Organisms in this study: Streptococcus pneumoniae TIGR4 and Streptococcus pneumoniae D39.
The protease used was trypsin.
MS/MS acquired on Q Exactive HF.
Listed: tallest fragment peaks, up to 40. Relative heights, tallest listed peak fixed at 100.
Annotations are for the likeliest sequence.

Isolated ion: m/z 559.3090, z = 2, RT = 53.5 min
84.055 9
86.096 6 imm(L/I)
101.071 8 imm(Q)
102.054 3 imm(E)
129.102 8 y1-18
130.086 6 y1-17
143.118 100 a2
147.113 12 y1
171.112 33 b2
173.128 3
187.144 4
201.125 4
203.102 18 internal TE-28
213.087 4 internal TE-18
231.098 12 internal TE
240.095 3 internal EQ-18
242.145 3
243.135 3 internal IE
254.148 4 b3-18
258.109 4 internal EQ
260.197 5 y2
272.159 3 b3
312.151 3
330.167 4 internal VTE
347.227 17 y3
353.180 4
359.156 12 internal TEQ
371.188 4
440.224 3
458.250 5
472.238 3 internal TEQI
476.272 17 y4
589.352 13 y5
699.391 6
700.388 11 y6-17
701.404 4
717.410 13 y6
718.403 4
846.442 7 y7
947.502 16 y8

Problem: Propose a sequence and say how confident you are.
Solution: AVTEQIESLK [high, 99%]

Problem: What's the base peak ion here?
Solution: The peak at m/z 143.118 is the ion a2, which here means the first 2 residues (AV), charge 1+, minus CO.